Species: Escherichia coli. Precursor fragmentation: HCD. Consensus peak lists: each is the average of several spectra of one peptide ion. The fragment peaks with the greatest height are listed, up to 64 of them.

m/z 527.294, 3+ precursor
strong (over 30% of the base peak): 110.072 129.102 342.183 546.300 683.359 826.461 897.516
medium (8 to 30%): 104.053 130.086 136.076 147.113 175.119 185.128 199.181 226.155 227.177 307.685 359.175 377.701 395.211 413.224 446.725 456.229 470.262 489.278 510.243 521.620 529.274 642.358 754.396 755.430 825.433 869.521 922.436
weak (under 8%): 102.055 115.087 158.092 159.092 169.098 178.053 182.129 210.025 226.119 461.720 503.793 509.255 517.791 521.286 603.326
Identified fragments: imm. E at 102.055 | imm. H at 110.072 | y1-NH3 at 158.092 | y1 at 175.119 | internal IA at 185.128 | internal II-CO at 199.181 | internal II at 227.177 | y6²⁺ at 342.183 | y7²⁺ at 377.701 | y8²⁺ at 413.224 | y4 at 489.278 | b10²⁺ at 517.791 | precursor-H2O³⁺ at 521.286 | precursor-NH3³⁺ at 521.620 | b5 at 529.274 | y5 at 546.300 | b12²⁺ at 603.326 | b6 at 642.358 | y6 at 683.359 | y7 at 754.396 | y8 at 825.433 | a9 at 869.521 | b9 at 897.516
Peptide: SGERVIIAAHGNSLR (0.99)
PTMs: none
Share of listed intensity explained: 63%
Taxon: Escherichia coli
Residues the ladder does not order: S1-V5, S13-L14